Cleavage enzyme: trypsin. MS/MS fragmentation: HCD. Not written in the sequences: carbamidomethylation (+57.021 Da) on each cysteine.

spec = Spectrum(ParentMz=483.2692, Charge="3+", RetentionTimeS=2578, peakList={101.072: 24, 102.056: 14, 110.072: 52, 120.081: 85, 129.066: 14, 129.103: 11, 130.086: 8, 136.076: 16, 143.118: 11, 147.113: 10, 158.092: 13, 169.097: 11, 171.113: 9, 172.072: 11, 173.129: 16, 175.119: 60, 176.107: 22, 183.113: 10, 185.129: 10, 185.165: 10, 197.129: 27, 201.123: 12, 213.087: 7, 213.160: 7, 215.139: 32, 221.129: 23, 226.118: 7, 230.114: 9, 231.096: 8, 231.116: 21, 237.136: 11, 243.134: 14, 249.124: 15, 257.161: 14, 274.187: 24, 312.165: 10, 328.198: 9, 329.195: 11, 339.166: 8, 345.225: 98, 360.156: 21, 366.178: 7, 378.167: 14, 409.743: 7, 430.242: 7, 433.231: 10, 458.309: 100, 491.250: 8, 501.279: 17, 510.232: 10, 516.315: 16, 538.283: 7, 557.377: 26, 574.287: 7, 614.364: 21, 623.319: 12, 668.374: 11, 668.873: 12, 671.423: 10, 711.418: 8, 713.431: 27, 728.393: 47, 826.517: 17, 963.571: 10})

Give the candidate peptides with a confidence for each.
* FTELTQGNVIAVR, 0.99

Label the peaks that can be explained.
101.072 immonium Q; 102.056 immonium E; 120.081 immonium F; 143.118 internal AV-CO; 158.092 y1-NH3; 171.113 internal AV; 172.072 internal GN; 175.119 y1; 185.129 internal IA; 185.165 internal VI-CO; 197.129 internal LT-H2O; 213.087 internal TE-H2O; 213.160 internal VI; 215.139 internal LT; 221.129 a2; 230.114 internal TQ; 231.096 internal TE; 231.116 b2-H2O; 243.134 internal EL; 249.124 b2; 257.161 y2-NH3; 274.187 y2; 328.198 y3-NH3; 345.225 y3; 360.156 b3-H2O; 378.167 b3; 458.309 y4; 491.250 b4; 557.377 y5; 574.287 b5-H2O; 671.423 y6; 711.418 y7-NH3

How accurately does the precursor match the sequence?
That is an error of +1.9 ppm, since the calculated m/z is 483.2683.

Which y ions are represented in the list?
y1, y2, y3, y4, y5 and y6.